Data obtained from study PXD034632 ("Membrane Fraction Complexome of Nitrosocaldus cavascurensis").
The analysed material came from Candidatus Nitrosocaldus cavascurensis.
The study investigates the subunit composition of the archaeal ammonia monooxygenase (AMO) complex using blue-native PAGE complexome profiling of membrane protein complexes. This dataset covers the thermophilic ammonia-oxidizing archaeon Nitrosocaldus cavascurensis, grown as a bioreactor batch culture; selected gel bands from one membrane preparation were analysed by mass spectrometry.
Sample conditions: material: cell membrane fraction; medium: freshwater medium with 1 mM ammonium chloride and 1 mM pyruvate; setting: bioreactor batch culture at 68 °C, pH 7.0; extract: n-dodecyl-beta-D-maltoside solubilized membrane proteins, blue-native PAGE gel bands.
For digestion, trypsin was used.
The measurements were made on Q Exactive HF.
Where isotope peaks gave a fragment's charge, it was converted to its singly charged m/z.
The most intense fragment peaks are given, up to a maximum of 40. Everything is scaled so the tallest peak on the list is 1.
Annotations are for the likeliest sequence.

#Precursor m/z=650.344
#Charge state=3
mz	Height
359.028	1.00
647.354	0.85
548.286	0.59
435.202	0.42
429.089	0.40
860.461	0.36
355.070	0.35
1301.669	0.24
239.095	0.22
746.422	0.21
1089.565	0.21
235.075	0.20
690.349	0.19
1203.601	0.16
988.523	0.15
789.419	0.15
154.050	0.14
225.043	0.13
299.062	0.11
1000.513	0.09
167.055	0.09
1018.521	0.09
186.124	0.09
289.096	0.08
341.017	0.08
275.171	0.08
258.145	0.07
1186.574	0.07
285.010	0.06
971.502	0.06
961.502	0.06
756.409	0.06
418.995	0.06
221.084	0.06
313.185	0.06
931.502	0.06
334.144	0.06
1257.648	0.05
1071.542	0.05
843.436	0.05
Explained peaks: 275.17 is y2 +QK, 435.20 is y3 +C[Carbamidomethyl], 548.29 is y4 +I, 647.35 is y5 +V, 746.42 is y6 +V, 931.50 is y8 +AN, 988.52 is y9 +G, 235.08 is b2 +SM[Oxidation], 334.14 is b3 +V, 690.35 is b6 +DKI, 789.42 is b7 +V, 860.46 is b8 +A, 961.50 is b9 +T, 1018.52 is b10 +G, 1089.57 is b11 +A, 1203.60 is b12 +N, 258.15 is y2-17, 971.50 is y9-17, 1000.51 is b10-18, 1071.54 is b11-18, 1186.57 is b12-17, 289.10 is int. C[Carbamidomethyl]Q, 313.19 is int. NVV
Best match: SM[Oxidation]VDKIVATGANVVIC[Carbamidomethyl]QK
ID confidence: almost certain, 99%
Could also be: n/a
Mods: oxidation on M2 and carbamidomethylation on C16 | Molecular formula: C82H145N23O27S2 | Explained intensity: 57% | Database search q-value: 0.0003 | Protein: Thermosome subunit (ths, A0A2K5ANY4) | Location: 283-300 | Taxon: Candidatus Nitrosocaldus | Order not shown by the fragments: S1-M2, D4-I6, Q17-K18